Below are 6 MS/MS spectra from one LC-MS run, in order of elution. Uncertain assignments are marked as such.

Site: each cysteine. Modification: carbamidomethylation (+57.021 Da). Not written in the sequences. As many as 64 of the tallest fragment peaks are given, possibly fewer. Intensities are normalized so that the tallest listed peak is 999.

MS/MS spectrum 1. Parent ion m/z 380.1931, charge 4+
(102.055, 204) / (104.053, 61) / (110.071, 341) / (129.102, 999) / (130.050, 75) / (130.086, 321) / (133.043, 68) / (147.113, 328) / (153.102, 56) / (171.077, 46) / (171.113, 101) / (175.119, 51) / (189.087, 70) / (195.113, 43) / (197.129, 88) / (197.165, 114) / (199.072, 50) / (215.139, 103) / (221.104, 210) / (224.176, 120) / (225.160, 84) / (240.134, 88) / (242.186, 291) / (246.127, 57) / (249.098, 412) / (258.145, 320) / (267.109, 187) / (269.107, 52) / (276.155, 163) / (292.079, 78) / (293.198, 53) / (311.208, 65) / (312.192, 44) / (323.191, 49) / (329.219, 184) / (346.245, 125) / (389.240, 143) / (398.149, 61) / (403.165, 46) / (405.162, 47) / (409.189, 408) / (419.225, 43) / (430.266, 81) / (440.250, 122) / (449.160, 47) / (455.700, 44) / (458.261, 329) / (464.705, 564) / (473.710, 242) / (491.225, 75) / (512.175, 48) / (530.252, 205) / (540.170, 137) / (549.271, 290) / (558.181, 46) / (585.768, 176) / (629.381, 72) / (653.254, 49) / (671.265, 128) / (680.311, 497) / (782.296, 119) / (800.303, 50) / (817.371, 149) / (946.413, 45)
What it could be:
  KLSELEHMCLEK isolated at M+1, confident, 99%
Labelled peaks:
y1-H2O+	129.102
y7-H2O++	464.705
y5+	680.311
internal EH-H2O	249.098
y6++	409.189
imm H	110.071
b4+	458.261
y1+	147.113
y1-NH3+	130.086
y2-H2O+	258.145
b2+	242.186
y4+	549.271
y7++	473.710
y8++	530.252
imm E	102.055
internal EH	267.109
b3+	329.219
y9-H2O++	585.768
y2+	276.155
y6+	817.371
y3+	389.240
b4-H2O+	440.250
b2-H2O+	224.176
b2-NH3+	225.160
a4+	430.266
internal MC	292.079
imm C(cam)	133.043
b3-H2O+	311.208
internal EHM	398.149
imm M	104.053
internal HM	269.107
internal MCL	405.162
internal EHMC	558.181
internal CLE	403.165
y7+	946.413
b3-NH3+	312.192
b7++	419.225

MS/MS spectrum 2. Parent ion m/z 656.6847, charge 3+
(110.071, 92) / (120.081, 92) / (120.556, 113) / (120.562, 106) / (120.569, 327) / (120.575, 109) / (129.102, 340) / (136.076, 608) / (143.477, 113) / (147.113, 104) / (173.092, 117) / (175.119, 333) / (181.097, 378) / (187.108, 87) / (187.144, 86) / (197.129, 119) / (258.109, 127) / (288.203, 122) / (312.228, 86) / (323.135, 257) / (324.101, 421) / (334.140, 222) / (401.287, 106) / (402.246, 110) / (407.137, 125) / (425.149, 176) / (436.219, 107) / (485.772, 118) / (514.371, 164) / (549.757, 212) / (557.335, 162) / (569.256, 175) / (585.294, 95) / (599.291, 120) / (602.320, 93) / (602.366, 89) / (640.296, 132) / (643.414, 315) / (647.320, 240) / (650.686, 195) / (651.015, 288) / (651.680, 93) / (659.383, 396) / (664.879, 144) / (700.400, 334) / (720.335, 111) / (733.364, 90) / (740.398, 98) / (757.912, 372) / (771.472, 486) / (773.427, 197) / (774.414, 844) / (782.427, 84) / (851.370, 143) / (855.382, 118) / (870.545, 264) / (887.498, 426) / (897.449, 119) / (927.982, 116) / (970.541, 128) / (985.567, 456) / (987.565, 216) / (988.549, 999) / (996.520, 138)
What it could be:
  ID(-18.01)DKDASQKDVQELLLR, tentative, 45%
  IDD(-18.01)KDASQKDVQELLLR, tentative, 45%
  something unlisted, doubtful, 10%
Labelled peaks under the best match:
y6+	771.472
y8+	985.567
y13++	757.912
y12++	700.400
y1+	175.119
y5+	643.414
precursor-NH3+++	651.015
y7+	870.545
b10++	549.757
precursor-H2O+++	650.686
b5+	569.256
y4+	514.371
y9++	557.335
y11++	664.879
b6+	640.296
y2+	288.203
b11++	599.291
b8+	855.382
y16++	927.982
b4-H2O+	436.219
y3+	401.287

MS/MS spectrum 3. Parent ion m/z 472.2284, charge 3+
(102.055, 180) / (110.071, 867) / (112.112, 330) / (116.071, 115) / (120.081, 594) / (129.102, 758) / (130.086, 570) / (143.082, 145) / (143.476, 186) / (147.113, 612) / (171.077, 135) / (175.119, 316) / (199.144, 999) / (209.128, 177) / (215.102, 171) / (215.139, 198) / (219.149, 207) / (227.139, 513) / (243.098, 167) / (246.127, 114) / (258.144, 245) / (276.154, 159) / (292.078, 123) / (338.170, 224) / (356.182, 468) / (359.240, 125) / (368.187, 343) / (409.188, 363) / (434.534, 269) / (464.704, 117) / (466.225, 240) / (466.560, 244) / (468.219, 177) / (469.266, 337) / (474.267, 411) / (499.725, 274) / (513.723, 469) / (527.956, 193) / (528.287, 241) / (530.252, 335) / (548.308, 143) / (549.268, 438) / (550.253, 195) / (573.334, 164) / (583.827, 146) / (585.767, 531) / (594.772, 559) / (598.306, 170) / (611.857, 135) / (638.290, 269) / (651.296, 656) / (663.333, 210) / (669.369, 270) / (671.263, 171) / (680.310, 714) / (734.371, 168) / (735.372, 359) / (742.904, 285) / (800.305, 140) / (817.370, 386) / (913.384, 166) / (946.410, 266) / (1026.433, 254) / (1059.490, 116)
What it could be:
  (+26.02)-LSELEHMCLEK, fairly confident, 85%
  something unlisted, doubtful, 15%
Labelled peaks:
a2+	199.144
imm H	110.071
y1-H2O+	129.102
y5+	680.310
y1+	147.113
y1-NH3+	130.086
y9++	594.772
y9-H2O++	585.767
b2+	227.139
b8++	513.723
b3+	356.182
y4+	549.268
y6+	817.370
y6++	409.188
b6+	735.372
b6++	368.187
b4+	469.266
y8++	530.252
a1+	112.112
y10++	638.290
y7+	946.410
b8+	1026.433
y2-H2O+	258.144
precursor-H2O+++ 13C	466.560
precursor-H2O+++	466.225
b3-H2O+	338.170
imm E	102.055
b2-H2O+	209.128
b5+	598.306
y2+	276.154
internal MC	292.078
y7-H2O++	464.704
y8+	1059.490

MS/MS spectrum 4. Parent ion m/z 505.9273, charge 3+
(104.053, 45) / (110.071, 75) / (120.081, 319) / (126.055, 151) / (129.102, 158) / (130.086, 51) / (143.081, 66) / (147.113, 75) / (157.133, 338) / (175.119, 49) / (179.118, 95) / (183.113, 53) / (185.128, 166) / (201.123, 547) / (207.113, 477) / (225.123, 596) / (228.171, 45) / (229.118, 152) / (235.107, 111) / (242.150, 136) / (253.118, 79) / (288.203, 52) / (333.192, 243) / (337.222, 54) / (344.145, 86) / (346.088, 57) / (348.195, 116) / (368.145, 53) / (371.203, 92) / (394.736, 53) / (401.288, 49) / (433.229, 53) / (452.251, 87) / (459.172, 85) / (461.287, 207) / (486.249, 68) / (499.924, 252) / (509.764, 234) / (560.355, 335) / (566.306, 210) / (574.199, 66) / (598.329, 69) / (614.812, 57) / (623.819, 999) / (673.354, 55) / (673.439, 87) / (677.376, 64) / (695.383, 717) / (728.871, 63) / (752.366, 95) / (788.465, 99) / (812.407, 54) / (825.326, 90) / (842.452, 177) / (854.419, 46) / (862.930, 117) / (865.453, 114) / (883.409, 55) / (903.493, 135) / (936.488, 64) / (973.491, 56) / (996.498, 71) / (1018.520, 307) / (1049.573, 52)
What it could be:
  (+42.01)-QVDLDDDIVKWK, leaning, 80%
  something unlisted, doubtful, 20%
Labelled peaks:
y10++	623.819
internal DL-CO	201.123
y4+	560.355
y8+	1018.520
precursor-H2O+++	499.924
y2+	333.192
y8++	509.764
y9++	566.306
y3+	461.287
y1-H2O+	129.102
internal DL	229.118
a2+	242.150
y7+	903.493
y6+	788.465
b7-H2O+	825.326
y7++	452.251
y5+	673.439
internal DLD	344.145
internal DLDD	459.172
b2-NH3+	253.118
y1+	147.113
a1+	143.081
internal DDD	346.088
y10-H2O++	614.812
y11++	673.354
y5++	337.222
y6++	394.736
b3-NH3+	368.145
y1-NH3+	130.086
internal VK	228.171

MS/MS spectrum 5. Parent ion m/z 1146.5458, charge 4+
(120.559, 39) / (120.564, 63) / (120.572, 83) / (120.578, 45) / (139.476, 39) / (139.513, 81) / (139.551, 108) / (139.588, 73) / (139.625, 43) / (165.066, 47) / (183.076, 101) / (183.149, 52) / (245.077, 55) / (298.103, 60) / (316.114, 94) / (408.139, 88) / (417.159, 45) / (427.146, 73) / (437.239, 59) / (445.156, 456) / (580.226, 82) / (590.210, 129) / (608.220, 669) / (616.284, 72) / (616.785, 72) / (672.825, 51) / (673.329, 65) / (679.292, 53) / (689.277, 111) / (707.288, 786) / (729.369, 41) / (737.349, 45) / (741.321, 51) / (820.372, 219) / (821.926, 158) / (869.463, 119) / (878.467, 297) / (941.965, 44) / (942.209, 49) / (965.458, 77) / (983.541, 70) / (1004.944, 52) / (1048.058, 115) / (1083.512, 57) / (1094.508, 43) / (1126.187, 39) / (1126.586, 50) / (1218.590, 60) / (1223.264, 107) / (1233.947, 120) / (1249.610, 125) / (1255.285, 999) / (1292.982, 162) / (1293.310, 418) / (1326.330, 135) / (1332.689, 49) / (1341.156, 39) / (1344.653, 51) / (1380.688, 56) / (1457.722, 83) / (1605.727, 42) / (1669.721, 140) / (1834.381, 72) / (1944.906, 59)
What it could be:
  (+42.01)-ASDEYVLPPLEANDLDEHLIGKLPIEPNEMDQTLANM(+15.99)FDK, tentative, 40%
  something unlisted, tentative, 60%
Labelled peaks:
y33+++	1255.285
b6+	707.288
b5+	608.220
b4+	445.156
y34+++ 13C	1293.310
b7+	820.372
y34+++	1292.982
y14+	1669.721
b5-H2O+	590.210
b6-H2O+	689.277
b2-H2O+	183.076
b3+	316.114
internal DEY	408.139
a5+	580.226
b4-H2O+	427.146
b3-H2O+	298.103
y17-CH4SO+	1944.906
internal PPLE	437.239
y9+	1083.512
internal DE	245.077
a6+	679.292
y17++	1004.944
y6+	741.321
a4+	417.159
y14-CH4SO+	1605.727

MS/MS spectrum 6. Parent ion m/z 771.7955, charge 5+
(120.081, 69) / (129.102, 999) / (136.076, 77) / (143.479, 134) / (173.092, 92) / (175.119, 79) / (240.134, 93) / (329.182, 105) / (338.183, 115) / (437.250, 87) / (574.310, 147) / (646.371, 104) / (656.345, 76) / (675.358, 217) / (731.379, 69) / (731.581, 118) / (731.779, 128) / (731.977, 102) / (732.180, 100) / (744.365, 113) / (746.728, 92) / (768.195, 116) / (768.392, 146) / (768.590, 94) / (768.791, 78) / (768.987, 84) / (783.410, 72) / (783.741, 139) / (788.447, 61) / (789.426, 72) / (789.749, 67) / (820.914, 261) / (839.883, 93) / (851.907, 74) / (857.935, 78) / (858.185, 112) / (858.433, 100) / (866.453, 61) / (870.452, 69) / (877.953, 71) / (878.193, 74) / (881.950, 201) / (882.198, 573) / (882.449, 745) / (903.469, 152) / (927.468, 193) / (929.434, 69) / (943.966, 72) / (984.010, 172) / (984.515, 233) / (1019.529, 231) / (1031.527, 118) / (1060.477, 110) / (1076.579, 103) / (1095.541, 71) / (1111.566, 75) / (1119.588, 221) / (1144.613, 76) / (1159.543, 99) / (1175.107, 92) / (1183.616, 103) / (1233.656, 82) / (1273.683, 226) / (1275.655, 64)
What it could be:
  AEKPPPKAFCMMVQSLAINVHDLMLQDITHVYR isolated at M+2, confident, 99%
Labelled peaks:
y13++	820.914
y16++ 13C	984.515
y17++	1019.529
y19++	1119.588
y5+	675.358
y15++	927.468
y16++	984.010
y7+	903.469
y4+	574.310
y31^5 13C2	731.779
y31^5 13C	731.581
y8+	1031.527
y2+	338.183
b13++	744.365
b3+	329.182
y20++	1183.616
y31^5 13C3	731.977
y20-NH3++	1175.107
y19+++	746.728
a2+	173.092
y3+	437.250
y1+	175.119
imm Y	136.076
y16+++	656.345
y9+	1144.613
b15++	851.907
b17++	943.966
imm F	120.081
y14++	870.452
y31^5	731.379
y10+	1275.655
y6+	788.447

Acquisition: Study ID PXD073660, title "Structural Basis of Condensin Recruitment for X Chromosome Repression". The material is from Caenorhabditis elegans. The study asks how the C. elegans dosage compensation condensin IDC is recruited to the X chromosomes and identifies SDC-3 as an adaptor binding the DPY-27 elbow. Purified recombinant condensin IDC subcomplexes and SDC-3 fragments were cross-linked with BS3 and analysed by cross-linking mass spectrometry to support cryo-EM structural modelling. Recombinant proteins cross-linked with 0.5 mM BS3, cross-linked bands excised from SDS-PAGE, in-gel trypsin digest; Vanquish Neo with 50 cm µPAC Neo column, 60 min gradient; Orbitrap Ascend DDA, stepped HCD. Protease for the digest: trypsin. Instrument used: Orbitrap Ascend.